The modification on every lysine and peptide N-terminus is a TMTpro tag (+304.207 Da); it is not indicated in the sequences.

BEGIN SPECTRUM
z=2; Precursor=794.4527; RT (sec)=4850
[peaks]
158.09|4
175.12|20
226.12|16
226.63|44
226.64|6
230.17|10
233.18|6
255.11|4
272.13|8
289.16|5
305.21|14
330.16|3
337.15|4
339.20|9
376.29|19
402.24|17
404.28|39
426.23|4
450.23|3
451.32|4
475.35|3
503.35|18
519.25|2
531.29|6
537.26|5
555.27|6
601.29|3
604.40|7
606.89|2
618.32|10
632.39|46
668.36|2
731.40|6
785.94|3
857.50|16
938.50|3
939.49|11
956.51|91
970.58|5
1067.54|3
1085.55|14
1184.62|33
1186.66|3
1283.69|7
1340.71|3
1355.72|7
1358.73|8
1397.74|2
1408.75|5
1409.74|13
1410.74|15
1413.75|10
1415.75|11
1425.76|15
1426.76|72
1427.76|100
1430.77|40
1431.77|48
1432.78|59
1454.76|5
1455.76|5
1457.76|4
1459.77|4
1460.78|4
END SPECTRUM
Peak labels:
158.09 y(1)-NH3
175.12 y(1)
226.12 internal PQ
272.13 y(2)-NH3
289.16 y(2)
305.21 intact tag
330.16 internal ISE
339.20 internal PQI
376.29 a(1)
402.24 y(3)
404.28 b(1)
426.23 internal PQIS
475.35 a(2)
503.35 b(2)
531.29 y(4)
555.27 internal PQISE
601.29 y(5)-NH3
604.40 a(3)
618.32 y(5)
632.39 b(3)
668.36 internal PQISEL
731.40 y(6)
785.94 precursor-NH3^2+
857.50 b(5)
938.50 y(8)-H2O
939.49 y(8)-NH3
956.51 y(8)
970.58 b(6)
1067.54 y(9)-H2O
1085.55 y(9)
1184.62 y(10)
1186.66 b(8)
Call: VVEPQISELNR
Chance of being right: 0.99
Mods: only the fixed ones
Chemical formula: C63[13C]7H119N17[15N]2O22
Theoretical neutral mass: 1586.8953 Da
Mass error: -2.8 ppm
Explained intensity: 46%
Backbone bonds with an ion: 9 of 10
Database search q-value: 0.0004
Organism: Mus musculus
Order taken from the database: P4-Q5

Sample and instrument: The specimen is from Mus musculus. The sample: run type: fraction series; material: soleus muscle; fraction: 54. Enzyme used for proteolysis: trypsin. Fragmentation by HCD; spectra measured on Orbitrap Exploris 480.